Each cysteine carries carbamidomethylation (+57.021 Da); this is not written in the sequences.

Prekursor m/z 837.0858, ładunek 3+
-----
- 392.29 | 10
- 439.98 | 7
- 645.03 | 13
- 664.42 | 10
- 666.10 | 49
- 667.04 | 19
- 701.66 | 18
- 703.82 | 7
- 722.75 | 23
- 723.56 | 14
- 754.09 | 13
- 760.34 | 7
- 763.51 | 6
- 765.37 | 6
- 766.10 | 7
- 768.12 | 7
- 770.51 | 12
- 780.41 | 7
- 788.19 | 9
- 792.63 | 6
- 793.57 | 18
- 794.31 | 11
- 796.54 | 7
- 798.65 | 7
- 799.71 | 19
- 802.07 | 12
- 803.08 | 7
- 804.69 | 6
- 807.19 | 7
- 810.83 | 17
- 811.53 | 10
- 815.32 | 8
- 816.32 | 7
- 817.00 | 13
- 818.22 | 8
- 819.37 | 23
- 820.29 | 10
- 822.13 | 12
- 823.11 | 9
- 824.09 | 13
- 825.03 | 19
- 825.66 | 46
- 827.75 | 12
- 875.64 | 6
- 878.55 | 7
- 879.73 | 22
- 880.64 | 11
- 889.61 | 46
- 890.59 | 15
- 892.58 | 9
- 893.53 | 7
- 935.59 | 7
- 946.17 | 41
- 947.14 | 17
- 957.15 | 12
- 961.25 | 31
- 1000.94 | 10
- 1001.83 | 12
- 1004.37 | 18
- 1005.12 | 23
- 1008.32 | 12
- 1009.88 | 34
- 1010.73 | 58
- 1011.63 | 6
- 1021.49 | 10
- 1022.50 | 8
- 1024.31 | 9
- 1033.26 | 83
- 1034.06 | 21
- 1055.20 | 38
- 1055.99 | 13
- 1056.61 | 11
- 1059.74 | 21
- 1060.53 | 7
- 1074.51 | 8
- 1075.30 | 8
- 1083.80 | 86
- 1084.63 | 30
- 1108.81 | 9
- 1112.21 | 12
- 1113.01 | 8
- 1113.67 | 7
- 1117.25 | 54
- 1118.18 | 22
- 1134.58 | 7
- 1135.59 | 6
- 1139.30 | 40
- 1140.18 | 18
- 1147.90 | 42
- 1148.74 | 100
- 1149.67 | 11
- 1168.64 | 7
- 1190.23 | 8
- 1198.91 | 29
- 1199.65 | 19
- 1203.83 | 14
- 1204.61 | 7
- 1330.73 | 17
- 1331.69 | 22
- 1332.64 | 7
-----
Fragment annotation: y_7 878.55, y_7(2+) 439.98, y_8 935.59, y_11(2+) 645.03, y_12(2+) 701.66, y_14(2+) 822.13, y_15(2+) 879.73, y_16(2+) 961.25, y_17(2+) 1004.37, y_18(2+) 1033.26, y_19(2+) 1083.80, y_20(2+) 1147.90, y_21(2+) 1198.91, b_14(2+) 788.19, y_6-H2O 763.51
Candidate: ITETGSYDQLITHDGPFAQFLR [confident, 98%]
Modifications: none; Chemical formula: C113H169N29O36; Calculated monoisotopic mass: 2508.2285 Da; Error: +2.8 ppm; Intensity explained: 22%; Precursor neutral mass: 2508.236 Da

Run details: The biological source of the sample is Magallana gigas. Conditions of this sample: material: gill mitochondria; extract: phosphoprotein-enriched mitochondrial proteins. Cleaved with trypsin. Expect fragment mass errors of up to 0.5 m/z.